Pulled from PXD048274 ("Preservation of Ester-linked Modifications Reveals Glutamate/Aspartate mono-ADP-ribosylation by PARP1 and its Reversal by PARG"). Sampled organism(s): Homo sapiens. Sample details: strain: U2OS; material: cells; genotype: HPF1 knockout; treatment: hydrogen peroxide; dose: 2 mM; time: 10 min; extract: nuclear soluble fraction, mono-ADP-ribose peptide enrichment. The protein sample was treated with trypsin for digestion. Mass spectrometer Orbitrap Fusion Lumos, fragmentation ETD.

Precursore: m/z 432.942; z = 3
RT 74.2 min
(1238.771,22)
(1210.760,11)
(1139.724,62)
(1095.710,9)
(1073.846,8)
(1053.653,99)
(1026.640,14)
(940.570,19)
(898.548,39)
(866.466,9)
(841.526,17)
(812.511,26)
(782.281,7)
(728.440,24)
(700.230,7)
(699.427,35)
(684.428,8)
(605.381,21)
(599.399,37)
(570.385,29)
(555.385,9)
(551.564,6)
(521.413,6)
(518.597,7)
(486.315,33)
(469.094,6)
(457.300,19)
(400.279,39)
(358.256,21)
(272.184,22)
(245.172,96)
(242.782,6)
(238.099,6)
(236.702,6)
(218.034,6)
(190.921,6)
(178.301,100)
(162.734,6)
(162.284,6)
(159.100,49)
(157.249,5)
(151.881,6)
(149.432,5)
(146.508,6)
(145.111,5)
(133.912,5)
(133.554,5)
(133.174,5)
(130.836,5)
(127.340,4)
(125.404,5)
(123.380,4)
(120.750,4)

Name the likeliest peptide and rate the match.
- ARLQIEIGKLR (99%)

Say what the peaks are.
159.100 is z1, 272.184 is z2, 400.279 is z3, 457.300 is z4, 570.385 is z5, 699.427 is z6, 812.511 is z7, 940.570 is z8, 1053.653 is z9, 605.381 is z10²⁺, 245.172 is c2, 358.256 is c3, 486.315 is c4, 599.399 is c5, 728.440 is c6, 841.526 is c7, 898.548 is c8, 1026.640 is c9, 1139.724 is c10, 1210.760 is z10+H

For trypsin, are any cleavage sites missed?
2 skipped, after R2 and K9.

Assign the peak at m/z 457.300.
m/z 457.300: z4, the last 4 residues (GKLR), charge 1+.